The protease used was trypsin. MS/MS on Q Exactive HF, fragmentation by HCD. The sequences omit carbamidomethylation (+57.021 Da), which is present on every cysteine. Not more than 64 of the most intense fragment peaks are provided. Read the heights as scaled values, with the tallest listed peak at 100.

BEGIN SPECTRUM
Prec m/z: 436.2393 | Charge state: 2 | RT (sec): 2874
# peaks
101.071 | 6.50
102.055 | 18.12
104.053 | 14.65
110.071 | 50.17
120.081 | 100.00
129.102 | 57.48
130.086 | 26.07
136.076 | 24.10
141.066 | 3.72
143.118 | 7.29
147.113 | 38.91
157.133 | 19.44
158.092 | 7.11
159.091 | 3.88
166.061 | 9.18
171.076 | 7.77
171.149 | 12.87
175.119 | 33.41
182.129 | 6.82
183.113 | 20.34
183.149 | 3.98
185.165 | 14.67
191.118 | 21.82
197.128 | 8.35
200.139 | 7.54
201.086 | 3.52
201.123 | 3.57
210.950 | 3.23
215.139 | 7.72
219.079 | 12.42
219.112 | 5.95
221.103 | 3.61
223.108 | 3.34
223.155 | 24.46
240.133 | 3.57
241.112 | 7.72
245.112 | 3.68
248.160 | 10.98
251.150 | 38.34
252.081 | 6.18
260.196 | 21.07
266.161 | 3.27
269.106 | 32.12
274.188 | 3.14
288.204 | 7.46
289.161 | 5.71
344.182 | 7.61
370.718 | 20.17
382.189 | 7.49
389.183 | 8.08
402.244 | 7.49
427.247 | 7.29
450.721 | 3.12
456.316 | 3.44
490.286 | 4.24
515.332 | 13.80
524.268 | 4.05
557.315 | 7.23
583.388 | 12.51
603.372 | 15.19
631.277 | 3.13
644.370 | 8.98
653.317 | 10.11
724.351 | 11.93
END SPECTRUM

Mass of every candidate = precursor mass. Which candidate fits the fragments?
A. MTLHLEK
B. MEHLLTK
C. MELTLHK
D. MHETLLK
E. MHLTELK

Choice E (MHLTELK). The b and y ion matches total 2 for A, 3 for B, 2 for C, 5 for D and 7 for E.

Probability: 98%
Peak assignments:
147.113 → y1 +K
260.196 → y2 +L
490.286 → y4 +TE
603.372 → y5 +L
370.718 → y6^2 +H
269.106 → b2 +MH
382.189 → b3 +L
129.102 → y1-18
130.086 → y1-17
241.112 → a2
344.182 → internal LTE
102.055 → immonium E
104.053 → immonium M
110.071 → immonium H